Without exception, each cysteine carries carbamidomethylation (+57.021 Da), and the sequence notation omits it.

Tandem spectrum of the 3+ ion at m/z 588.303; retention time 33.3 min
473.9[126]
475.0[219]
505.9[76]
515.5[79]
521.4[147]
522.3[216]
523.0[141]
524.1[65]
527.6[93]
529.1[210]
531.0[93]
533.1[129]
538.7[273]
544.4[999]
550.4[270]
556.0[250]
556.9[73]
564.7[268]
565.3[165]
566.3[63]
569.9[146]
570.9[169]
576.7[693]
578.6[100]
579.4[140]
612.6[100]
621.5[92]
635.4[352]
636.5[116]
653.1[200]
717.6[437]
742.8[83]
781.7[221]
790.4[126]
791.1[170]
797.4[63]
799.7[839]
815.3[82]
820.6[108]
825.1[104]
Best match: GGSQEDQIKNAIDKLF [99%]
Calculated monoisotopic mass: 1761.8897 Da
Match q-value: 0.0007
Source protein: Transaldolase (TALDO1, P37837)
Location: 73-88
Fragment annotation: 522.3: y(4), 635.4: y(5), 820.6: y(7), 475.0: y(8)(2+), 653.1: y(11)(2+), 717.6: y(12)(2+), 781.7: y(13)(2+), 825.1: y(14)(2+), 815.3: b(8), 564.7: b(11)(2+), 621.5: b(12)(2+), 742.8: b(14)(2+), 799.7: b(15)(2+), 797.4: b(8)-H2O, 636.5: y(5) isotope

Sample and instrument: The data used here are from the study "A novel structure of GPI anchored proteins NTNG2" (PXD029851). This sample is of Homo sapiens origin. Recorded for this sample: strain: Expi293F; material: purified protein from PI-PLC-released cell supernatant; genotype: transient expression of HA-NTNG2; extract: HA affinity purification, in-gel chymotrypsin digest. The proteins were cleaved with chymotrypsin. Mass spectrometer used: LTQ Orbitrap Velos. Fragments were measured at unit resolution, so match them within 0.5 m/z.